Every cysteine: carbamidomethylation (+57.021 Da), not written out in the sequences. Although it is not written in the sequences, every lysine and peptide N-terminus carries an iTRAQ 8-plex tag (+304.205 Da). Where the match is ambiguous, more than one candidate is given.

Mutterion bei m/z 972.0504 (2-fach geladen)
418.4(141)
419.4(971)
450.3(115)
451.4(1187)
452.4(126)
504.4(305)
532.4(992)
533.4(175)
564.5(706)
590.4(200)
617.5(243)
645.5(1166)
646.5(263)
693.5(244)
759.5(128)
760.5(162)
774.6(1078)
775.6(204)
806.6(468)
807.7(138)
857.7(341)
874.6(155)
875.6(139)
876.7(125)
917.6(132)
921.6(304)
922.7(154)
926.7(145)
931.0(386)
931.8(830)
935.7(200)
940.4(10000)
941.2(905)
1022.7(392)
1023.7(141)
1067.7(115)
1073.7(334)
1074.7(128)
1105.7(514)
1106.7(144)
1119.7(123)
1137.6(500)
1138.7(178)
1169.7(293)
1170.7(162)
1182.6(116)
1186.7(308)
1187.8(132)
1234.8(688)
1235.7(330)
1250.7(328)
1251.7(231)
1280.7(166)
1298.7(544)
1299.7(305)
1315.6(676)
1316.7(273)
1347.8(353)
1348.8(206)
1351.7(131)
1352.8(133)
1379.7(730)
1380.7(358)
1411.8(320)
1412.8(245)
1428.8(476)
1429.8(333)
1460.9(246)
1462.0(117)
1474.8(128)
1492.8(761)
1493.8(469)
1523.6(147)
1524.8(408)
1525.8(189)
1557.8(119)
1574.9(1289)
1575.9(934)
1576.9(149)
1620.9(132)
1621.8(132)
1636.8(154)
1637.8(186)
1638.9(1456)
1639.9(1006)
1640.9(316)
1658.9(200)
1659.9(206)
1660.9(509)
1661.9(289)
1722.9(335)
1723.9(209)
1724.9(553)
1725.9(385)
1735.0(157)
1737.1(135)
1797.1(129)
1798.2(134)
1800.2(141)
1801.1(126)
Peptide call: NLIEM(ox)SELEIK
Posterior probability: 0.99
Monoisotopic mass: 1942.0906 Da
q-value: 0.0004
Interpreted peaks:
* 451.4 = y1
* 564.5 = y2
* 693.5 = y3
* 806.6 = y4
* 1022.7 = y6
* 1169.7 = y7
* 1298.7 = y8
* 1411.8 = y9
* 1524.8 = y10
* 419.4 = b1
* 532.4 = b2
* 645.5 = b3
* 774.6 = b4
* 921.6 = b5
* 1137.6 = b7
* 1250.7 = b8
* 1379.7 = b9
* 1492.8 = b10
* 504.4 = a2
* 617.5 = a3
* 452.4 = y1 isotope
* 533.4 = b2 isotope
* 646.5 = b3 isotope
* 775.6 = b4 isotope
* 807.7 = y4 isotope
* 922.7 = b5 isotope
* 1023.7 = y6 isotope
* 1138.7 = b7 isotope
* 1170.7 = y7 isotope
* 1251.7 = b8 isotope
* 1299.7 = y8 isotope
* 1380.7 = b9 isotope
* 1412.8 = y9 isotope
* 1493.8 = b10 isotope
* 1525.8 = y10 isotope

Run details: Organism of origin: Rattus rattus. The sample: material: INS-1E insulinoma cells; strain: INS-1E. Digest: trypsin. Instrument used: LTQ Orbitrap Velos. Fragmentation used: CID. Expect fragment mass errors of up to 0.5 m/z.